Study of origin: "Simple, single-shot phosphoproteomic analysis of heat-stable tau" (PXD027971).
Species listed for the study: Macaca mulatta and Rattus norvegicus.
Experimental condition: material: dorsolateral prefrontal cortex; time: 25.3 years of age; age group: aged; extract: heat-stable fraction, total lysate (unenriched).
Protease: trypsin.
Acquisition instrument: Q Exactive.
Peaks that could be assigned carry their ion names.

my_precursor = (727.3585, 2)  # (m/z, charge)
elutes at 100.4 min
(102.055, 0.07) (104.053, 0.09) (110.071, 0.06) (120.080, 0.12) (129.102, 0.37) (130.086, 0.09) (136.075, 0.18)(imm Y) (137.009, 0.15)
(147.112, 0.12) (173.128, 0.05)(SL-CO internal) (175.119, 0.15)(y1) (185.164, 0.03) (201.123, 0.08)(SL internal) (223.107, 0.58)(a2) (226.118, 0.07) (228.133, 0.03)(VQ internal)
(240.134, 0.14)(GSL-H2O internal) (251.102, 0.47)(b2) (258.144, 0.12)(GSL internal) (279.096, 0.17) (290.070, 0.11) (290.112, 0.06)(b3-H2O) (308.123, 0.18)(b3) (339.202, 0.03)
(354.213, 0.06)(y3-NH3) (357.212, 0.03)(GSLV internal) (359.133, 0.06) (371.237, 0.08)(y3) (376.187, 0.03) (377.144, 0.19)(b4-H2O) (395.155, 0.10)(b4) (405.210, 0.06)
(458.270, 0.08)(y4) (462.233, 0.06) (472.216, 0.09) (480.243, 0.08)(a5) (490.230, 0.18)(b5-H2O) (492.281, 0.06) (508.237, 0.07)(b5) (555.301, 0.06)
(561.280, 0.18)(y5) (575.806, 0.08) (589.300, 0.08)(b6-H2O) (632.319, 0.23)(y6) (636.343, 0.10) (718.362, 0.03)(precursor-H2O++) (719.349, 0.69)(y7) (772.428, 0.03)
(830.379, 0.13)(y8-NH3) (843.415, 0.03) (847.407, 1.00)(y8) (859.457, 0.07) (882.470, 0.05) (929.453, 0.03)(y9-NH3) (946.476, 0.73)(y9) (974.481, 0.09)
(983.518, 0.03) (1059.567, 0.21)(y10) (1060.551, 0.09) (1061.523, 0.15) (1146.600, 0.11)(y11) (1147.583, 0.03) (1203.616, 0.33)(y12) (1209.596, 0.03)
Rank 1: SYGSLVQSACSPVR - 99%
Modifications: none; Monoisotopic mass: 1452.7031 Da; Precursor error: -0.5 ppm; Intensity explained: 71%; Backbone bonds with an ion: 11 of 13; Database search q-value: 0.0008; Measured neutral mass: 1452.702 Da